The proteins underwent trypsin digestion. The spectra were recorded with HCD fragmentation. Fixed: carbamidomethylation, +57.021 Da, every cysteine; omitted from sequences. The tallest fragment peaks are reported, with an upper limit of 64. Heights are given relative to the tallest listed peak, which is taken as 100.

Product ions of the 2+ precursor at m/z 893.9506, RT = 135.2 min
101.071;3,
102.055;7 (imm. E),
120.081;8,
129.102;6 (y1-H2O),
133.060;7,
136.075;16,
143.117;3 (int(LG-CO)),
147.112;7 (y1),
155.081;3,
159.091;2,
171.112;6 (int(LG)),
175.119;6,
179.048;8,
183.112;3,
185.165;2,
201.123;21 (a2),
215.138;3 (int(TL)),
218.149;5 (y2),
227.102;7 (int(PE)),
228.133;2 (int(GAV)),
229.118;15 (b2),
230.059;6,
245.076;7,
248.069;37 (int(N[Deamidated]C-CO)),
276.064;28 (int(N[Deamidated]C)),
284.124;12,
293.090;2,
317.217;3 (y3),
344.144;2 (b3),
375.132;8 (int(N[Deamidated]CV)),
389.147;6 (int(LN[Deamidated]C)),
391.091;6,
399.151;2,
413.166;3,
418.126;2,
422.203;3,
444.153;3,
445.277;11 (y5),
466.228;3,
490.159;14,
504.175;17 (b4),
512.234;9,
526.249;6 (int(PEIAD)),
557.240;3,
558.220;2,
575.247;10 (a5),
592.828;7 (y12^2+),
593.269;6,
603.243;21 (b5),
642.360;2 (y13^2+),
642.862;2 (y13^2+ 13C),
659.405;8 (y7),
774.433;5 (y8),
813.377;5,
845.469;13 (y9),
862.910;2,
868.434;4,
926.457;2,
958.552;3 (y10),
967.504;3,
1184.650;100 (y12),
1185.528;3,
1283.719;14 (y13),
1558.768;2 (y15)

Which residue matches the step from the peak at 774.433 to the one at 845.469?
The interval measures 71.036 and matches alanine (A), residue mass 71.037.

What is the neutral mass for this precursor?
The calculation (m/z − 1.00728) × 2 returns 1785.887 Da.

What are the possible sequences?
* DLN[Deamidated]CVPEIADTLGAVAK	99%

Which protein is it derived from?
Protein arginine N-methyltransferase 5 (PRMT5, O14744), residues 19 to 35.